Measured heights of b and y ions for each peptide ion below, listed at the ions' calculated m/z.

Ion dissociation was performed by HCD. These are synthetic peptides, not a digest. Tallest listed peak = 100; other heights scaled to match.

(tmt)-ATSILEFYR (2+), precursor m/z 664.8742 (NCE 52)
175.1190 ... 60 [y1]
301.2073 ... 34 [b1]
338.1823 ... 10 [y2]
402.2550 ... 36 [b2]
485.2507 ... 12 [y3]
489.2870 ... 100 [b3]
602.3711 ... 44 [b4]
614.2933 ... 2 [y4]
715.4551 ... 12 [b5]
727.3774 ... 2 [y5]
844.4977 ... 3 [b6]

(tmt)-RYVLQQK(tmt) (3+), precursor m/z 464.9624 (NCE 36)
376.2757 ... 100 [y1]
381.2472 ... 23 [b4++]
445.2765 ... 38 [b5++]
504.3343 ... 77 [y2]
509.3058 ... 42 [b6++]
632.3929 ... 77 [y3]
648.4031 ... 12 [b3]
745.4769 ... 42 [y4]
889.5457 ... 15 [b5]
1017.6043 ... 8 [b6]

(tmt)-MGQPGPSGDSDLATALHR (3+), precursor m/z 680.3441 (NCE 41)
175.1190 ... 24 [y1]
299.1770 ... 1 [y5++]
312.1779 ... 10 [y2]
361.2107 ... 12 [b1]
418.2321 ... 24 [b2]
425.2619 ... 6 [y3]
496.2990 ... 9 [y4]
546.2907 ... 100 [b3]
597.3467 ... 18 [y5]
643.3435 ... 4 [b4]
668.3839 ... 24 [y6]
700.3650 ... 31 [b5]
781.4679 ... 17 [y7]
884.4498 ... 3 [b7]
896.4948 ... 9 [y8]
983.5269 ... 11 [y9]
1098.5538 ... 3 [y10]
1155.5753 ... 5 [y11]
1242.6073 ... 4 [y12]
1258.5571 ... 4 [b11]
1339.6600 ... 1 [y13]
1396.6815 ... 1 [y14]

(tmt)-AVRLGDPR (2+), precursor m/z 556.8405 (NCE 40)
175.1190 ... 47 [y1]
272.1717 ... 100 [y2]
301.2073 ... 8 [b1]
400.2757 ... 5 [b2]
421.2583 ... 3 [b6++]
556.3768 ... 2 [b3]
557.3042 ... 5 [y5]
726.4824 ... 4 [b5]
841.5093 ... 39 [b6]

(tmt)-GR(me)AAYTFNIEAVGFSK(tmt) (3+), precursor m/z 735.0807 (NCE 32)
305.6917 ... 2 [y3++]
376.2757 ... 14 [y1]
383.7367 ... 2 [y5++]
432.2505 ... 2 [b6++]
463.3078 ... 32 [y2]
505.7847 ... 8 [b7++]
562.8062 ... 54 [b8++]
597.3400 ... 1 [y9++]
610.3762 ... 21 [y3]
619.3481 ... 26 [b9++]
667.3976 ... 100 [y4]
670.8742 ... 5 [y10++]
683.8694 ... 77 [b10++]
719.3880 ... 59 [b11++]
766.4661 ... 26 [y5]
768.9222 ... 11 [b12++]
797.4330 ... 8 [b13++]
837.5032 ... 23 [y6]
863.4937 ... 2 [b6]
870.9672 ... 2 [b14++]
966.5458 ... 15 [y7]
1010.5621 ... 2 [b7]
1079.6299 ... 2 [y8]
1124.6050 ... 6 [b8]
1237.6891 ... 2 [b9]
1340.7412 ... 1 [y10]
1366.7317 ... 2 [b10]
1437.7688 ... 2 [b11]

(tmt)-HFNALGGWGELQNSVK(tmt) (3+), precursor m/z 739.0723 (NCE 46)
184.1182 ... 1 [b1++]
257.6524 ... 3 [b2++]
314.6739 ... 56 [b3++]
350.1924 ... 35 [b4++]
367.2291 ... 63 [b1]
376.2757 ... 100 [y1]
406.7345 ... 2 [b5++]
435.2452 ... 4 [b6++]
463.7559 ... 3 [b7++]
475.3441 ... 27 [y2]
514.2975 ... 30 [b2]
562.3762 ... 27 [y3]
585.3063 ... 9 [b9++]
628.3405 ... 55 [b3]
645.3562 ... 1 [y9++]
676.4191 ... 22 [y4]
699.3776 ... 49 [b4]
804.4777 ... 5 [y5]
812.4617 ... 15 [b5]
869.4831 ... 15 [b6]
917.5618 ... 1 [y6]
920.4706 ... 2 [b15++]
926.5046 ... 21 [b7]
1112.5839 ... 1 [b8]
1169.6053 ... 2 [b9]
1298.6479 ... 1 [b10]

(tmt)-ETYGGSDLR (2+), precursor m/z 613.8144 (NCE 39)
175.1190 ... 17 [y1]
288.2030 ... 100 [y2]
359.2128 ... 11 [b1]
460.2605 ... 7 [b2]
604.3049 ... 2 [y6]
623.3238 ... 4 [b3]
680.3453 ... 2 [b4]
737.3668 ... 2 [b5]
767.3682 ... 1 [y7]
824.3987 ... 2 [b6]
868.4159 ... 3 [y8]
939.4257 ... 22 [b7]
1052.5098 ... 1 [b8]

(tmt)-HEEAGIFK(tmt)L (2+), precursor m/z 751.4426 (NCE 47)
367.2291 ... 100 [b1]
489.3598 ... 31 [y2]
496.2717 ... 66 [b2]
625.3143 ... 68 [b3]
636.4282 ... 31 [y3]
696.3514 ... 32 [b4]
749.5123 ... 5 [y4]
753.3729 ... 64 [b5]
806.5338 ... 12 [y5]
866.4570 ... 15 [b6]
877.5709 ... 6 [y6]
1006.6135 ... 3 [y7]
1013.5254 ... 4 [b7]
1135.6560 ... 3 [y8]

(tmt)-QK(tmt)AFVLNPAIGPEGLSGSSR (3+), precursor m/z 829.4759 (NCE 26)
175.1190 ... 1 [y1]
358.2470 ... 1 [b2++]
393.7655 ... 2 [b3++]
406.2045 ... 2 [y4]
445.2223 ... 7 [y9++]
467.2997 ... 9 [b4++]
473.7331 ... 4 [y10++]
493.2365 ... 3 [y5]
516.8339 ... 24 [b5++]
530.2751 ... 4 [y11++]
573.3760 ... 34 [b6++]
606.3206 ... 1 [y6]
614.3200 ... 27 [y13++]
630.3975 ... 100 [b7++]
663.3420 ... 6 [y7]
671.3415 ... 4 [y14++]
678.9238 ... 8 [b8++]
714.4424 ... 60 [b9++]
770.9844 ... 52 [b10++]
792.3846 ... 1 [y8]
799.4952 ... 29 [b11++]
889.4374 ... 18 [y9]
912.5428 ... 2 [b13++]
946.4589 ... 39 [y10]
1032.6606 ... 2 [b5]
1059.5430 ... 11 [y11]
1130.5801 ... 3 [y12]
1145.7446 ... 3 [b6]
1227.6328 ... 16 [y13]
1259.7876 ... 7 [b7]
1341.6757 ... 4 [y14]
1454.7598 ... 2 [y15]

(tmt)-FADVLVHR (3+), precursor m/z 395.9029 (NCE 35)
156.5926 ... 4 [y2++]
175.1190 ... 24 [y1]
206.1268 ... 5 [y3++]
262.6688 ... 3 [y4++]
312.1779 ... 27 [y2]
377.2386 ... 8 [b1]
411.2463 ... 51 [y3]
448.2757 ... 13 [b2]
524.3303 ... 25 [y4]
563.3027 ... 100 [b3]
623.3987 ... 2 [y5]
662.3711 ... 27 [b4]
775.4551 ... 5 [b5]